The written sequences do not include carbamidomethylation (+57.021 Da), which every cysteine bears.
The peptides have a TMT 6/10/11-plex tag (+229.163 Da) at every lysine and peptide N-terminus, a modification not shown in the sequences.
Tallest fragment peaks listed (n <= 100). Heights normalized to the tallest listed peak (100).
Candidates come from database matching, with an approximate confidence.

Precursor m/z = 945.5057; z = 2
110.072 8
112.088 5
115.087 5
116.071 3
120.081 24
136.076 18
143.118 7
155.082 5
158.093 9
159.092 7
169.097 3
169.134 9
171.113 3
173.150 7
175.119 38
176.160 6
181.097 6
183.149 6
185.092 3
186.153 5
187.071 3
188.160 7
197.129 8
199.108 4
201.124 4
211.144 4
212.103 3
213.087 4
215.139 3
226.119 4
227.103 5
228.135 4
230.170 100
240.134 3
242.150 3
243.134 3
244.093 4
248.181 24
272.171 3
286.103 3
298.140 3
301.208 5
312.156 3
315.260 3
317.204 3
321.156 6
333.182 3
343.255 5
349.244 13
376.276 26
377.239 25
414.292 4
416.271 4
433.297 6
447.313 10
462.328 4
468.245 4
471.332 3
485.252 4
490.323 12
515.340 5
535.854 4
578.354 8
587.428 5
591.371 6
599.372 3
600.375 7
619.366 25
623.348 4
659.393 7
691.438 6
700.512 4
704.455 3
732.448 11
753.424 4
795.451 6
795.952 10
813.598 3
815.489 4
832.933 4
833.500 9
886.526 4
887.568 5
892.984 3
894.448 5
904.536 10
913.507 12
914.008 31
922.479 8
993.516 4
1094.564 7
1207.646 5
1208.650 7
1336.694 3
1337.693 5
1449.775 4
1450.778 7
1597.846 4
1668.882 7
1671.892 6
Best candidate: FLEITAPM[+15.9949]VGTFYR 99%
Modifications: oxidation on M8; Chemical formula: C86[13C]4H137N18[15N]O23S; Theoretical neutral mass: 1888.9960 Da; Precursor error: +0.4 ppm; Share of listed intensity explained: 49%; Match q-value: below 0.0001; Source protein: Biotin carboxyl carrier protein of acetyl-CoA carboxylase (accB, Q54761); Position in protein: 80-93; Organism: Synechococcus elongatus; Stretches of unproven order: P7-T11, F12-Y13
Peak annotations: 230.170: tag ion | 175.119: y1 | 377.239: b1 | 619.366: b3 | 120.081: imm(F) | 136.076: imm(Y) | 349.244: a1 | 490.323: b2 | 913.507: p-CH4SO²⁺ | 732.448: b4 | 904.536: b6 | 833.500: b5 | 158.093: y1-NH3 | 922.479: y8-CH4SO | 1094.564: y10-CH4SO | 1450.778: y13-CH4SO M+1 | 1208.650: y11-CH4SO M+1 | 591.371: a3 | 321.156: y2-NH3 | 1337.693: y12-CH4SO M+1 | 1207.646: y11-CH4SO | 112.088: imm(R-NH3) | 1449.775: y13-CH4SO | 993.516: y9-CH4SO | 485.252: y3 | 886.526: b6-H2O | 462.328: a2 | 815.489: b5-H2O | 704.455: a4 | 1336.694: y12-CH4SO

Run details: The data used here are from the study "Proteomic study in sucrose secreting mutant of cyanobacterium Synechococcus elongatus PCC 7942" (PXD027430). Organism of origin: Synechococcus elongatus PCC 7942 = FACHB-805. Sample details: strain: PCC 7942. Proteins were cut into peptides with trypsin. Tandem mass spectra were obtained on Q Exactive HF.